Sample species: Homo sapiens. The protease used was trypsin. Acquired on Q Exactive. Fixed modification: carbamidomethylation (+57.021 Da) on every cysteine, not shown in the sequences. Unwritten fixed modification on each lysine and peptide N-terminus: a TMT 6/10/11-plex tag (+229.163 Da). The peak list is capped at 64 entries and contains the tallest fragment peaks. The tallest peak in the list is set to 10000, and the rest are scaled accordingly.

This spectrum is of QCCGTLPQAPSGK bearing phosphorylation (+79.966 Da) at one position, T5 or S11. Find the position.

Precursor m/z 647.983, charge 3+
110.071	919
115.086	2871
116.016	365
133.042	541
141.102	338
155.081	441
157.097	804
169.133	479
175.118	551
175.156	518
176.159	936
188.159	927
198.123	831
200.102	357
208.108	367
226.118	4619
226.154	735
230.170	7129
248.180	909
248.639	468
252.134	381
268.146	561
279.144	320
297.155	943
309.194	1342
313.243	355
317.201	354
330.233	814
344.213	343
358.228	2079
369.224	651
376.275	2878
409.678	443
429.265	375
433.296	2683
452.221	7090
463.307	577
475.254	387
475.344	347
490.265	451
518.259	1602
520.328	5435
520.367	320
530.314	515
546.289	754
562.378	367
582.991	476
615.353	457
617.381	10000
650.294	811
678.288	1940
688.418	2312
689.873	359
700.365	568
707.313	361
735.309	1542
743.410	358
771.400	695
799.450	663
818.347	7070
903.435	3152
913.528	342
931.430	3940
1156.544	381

A fit to y3 at 520.328, y4 at 617.381 and y5 at 688.418 is obtained with T5 and not with S11. Site assignment: T5 (QCCGT[Phospho]LPQAPSGK).

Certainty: near certain
Peaks accounted for:
immonium C(cam) 133.04
PQ-CO internal 198.12
QA internal 200.10
PQ internal 226.12
whole tag 230.17
PQA internal 297.16
y4 2+ 309.19
a1 330.23
b1 358.23
y1 376.28
y2 433.30
a2 490.27
b2 518.26
y3 520.33
y4 617.38
a3 650.29
b3 678.29
y5 688.42
a4 707.31
b4 735.31
y6-NH3 799.45
b5-H3PO4 818.35
y7 913.53
b6-H3PO4 931.43
b8-H3PO4 1156.54